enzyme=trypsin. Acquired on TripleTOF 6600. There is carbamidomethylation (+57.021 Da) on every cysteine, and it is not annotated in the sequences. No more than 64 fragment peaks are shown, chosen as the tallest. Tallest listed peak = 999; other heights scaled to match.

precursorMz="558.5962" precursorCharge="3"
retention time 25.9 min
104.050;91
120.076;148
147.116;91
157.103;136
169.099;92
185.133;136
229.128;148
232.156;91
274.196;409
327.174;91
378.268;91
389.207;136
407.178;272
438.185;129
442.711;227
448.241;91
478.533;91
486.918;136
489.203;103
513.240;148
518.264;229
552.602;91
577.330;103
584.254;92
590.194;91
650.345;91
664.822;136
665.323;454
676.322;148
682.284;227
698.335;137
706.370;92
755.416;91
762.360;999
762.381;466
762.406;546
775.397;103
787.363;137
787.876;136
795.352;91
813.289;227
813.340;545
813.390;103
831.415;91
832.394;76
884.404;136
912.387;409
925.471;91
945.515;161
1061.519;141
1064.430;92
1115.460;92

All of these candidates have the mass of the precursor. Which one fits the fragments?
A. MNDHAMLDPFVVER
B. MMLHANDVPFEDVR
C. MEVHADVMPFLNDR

Option B: MMLHANDVPFEDVR.

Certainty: very high
Fragment annotation: 104.05 immonium M, 274.20 y_2, 389.21 y_3, 407.18 b_7 2+, 489.20 internal PFED, 513.24 b_4, 518.26 y_4, 552.60 precursor-H2O 3+, 584.25 b_5, 665.32 y_5, 698.34 b_6, 706.37 y_12 2+, 762.38 y_6, 795.35 b_7-H2O, 813.34 b_7, 912.39 b_8